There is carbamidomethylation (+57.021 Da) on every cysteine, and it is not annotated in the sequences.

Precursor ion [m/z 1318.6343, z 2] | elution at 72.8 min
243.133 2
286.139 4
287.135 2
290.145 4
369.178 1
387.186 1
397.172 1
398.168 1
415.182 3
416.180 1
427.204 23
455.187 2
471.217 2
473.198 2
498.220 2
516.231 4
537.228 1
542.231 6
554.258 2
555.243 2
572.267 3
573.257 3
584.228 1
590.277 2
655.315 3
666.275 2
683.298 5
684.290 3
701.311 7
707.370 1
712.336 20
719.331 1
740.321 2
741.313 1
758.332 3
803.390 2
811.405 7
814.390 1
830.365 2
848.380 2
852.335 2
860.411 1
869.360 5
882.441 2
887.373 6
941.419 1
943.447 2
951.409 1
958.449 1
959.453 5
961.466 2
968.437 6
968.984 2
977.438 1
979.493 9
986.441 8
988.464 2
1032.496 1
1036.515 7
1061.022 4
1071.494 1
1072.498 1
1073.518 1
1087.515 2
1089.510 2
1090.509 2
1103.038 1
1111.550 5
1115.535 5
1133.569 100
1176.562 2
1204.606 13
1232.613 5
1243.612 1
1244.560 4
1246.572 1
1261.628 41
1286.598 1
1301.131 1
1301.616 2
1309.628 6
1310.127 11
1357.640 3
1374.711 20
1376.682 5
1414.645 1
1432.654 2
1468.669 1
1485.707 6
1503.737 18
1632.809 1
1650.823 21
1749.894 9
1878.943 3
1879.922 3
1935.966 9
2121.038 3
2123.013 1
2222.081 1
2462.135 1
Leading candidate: GDLETGQGEVFELGAPGPAVGLDHDR - almost certain, 99%
Modified residues: none | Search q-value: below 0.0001 | From protein: Superoxide dismutase (Esi_0056_0049, D8LPY1) | Precursor neutral mass: 2635.254 Da
Fragment ions:
243.133 int LE
286.139 b3
287.135 int TGQ
290.145 y2
387.186 a4
397.172 b4-H2O
415.182 b4
416.180 int ETGQ
427.204 y3
498.220 b5-H2O
516.231 b5
542.231 y4
555.243 b6-H2O
573.257 b6
655.315 y5
683.298 b7-H2O
701.311 b7
712.336 y6
740.321 b8-H2O
758.332 b8
811.405 y7
869.360 b9-H2O
882.441 y8
887.373 b9
958.449 a10
968.437 b10-H2O
979.493 y9
986.441 b10
1036.515 y10
1061.022 y21^2
1103.038 y22-NH3^2
1111.550 y22^2
1133.569 y11
1204.606 y12
1232.613 y24^2
1243.612 y13-H2O
1261.628 y13
1309.628 parent-H2O^2
1310.127 parent-NH3^2
1374.711 y14
1414.645 b14-H2O
1432.654 b14
1632.809 y16-H2O
1650.823 y16
1749.894 y17
1878.943 y18
1935.966 y19
2121.038 y21
2222.081 y22
2462.135 b25

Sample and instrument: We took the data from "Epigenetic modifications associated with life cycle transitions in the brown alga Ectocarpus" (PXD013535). Sample organism: Ectocarpus siliculosus. Histones acid-extracted from isolated nuclei, TCA-precipitated, separated on 14% SDS-PAGE; bands excised and digested with trypsin/LysC (or chymotrypsin, ArgC, elastase); nanoLC-MS/MS on Q Exactive HF-X or TripleTOF 6600, Mascot search. Conditions of this sample: strain: Ec32; material: histones from isolated nuclei; extract: acid-extracted histones, SDS-PAGE gel band, protease digest. Digestion enzyme: trypsin. Mass spectrometer Q Exactive HF-X, fragmentation HCD.